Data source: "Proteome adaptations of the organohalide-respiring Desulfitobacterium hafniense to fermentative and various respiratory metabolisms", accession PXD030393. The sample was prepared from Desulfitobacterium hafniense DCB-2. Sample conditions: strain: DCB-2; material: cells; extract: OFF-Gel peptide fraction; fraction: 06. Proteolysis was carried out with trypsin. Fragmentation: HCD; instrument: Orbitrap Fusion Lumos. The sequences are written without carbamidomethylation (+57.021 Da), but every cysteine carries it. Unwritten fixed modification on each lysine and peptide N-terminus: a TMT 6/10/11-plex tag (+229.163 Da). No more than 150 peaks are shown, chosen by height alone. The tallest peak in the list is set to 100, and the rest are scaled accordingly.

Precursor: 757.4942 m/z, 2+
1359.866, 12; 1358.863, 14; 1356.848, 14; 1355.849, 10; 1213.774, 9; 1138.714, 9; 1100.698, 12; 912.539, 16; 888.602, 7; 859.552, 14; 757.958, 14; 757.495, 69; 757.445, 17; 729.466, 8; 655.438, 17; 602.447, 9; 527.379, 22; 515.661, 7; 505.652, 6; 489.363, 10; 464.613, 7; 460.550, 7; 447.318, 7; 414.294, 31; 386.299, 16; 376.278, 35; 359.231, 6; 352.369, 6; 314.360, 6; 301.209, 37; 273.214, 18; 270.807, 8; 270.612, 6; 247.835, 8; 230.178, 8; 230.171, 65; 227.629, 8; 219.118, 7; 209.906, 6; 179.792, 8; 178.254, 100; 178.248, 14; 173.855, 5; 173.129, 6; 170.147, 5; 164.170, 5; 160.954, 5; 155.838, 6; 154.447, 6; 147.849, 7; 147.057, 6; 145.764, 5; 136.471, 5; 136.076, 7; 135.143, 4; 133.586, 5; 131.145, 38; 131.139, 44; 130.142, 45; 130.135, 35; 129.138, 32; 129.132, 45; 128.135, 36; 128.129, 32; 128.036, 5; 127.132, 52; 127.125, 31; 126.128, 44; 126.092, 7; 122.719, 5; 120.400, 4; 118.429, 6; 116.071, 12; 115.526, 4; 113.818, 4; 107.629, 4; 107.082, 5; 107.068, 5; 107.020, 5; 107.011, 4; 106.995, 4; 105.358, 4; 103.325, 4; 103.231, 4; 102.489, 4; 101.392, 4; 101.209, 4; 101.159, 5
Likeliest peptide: ALLQQELLK (almost certain)
Mods: only the fixed ones | Theoretical neutral mass: 1512.9645 Da | Precursor mass error: +6.2 ppm | Bond coverage: 7 of 8 | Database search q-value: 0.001 | Stretches of unproven order: Q5-E6
Identified fragments: 126.128 [reporter], 127.125 [reporter], 127.132 [reporter], 128.129 [reporter], 128.135 [reporter], 129.132 [reporter], 129.138 [reporter], 130.135 [reporter], 130.142 [reporter], 131.139 [reporter], 131.145 [reporter], 230.171 [intact tag], 273.214 [a1], 301.209 [b1], 376.278 [y1], 386.299 [a2], 414.294 [b2], 489.363 [y2], 527.379 [b3], 602.447 [y3], 655.438 [b4], 757.495 [precursor++], 859.552 [y5], 912.539 [b6], 1100.698 [y7], 1138.714 [b8], 1213.774 [y8]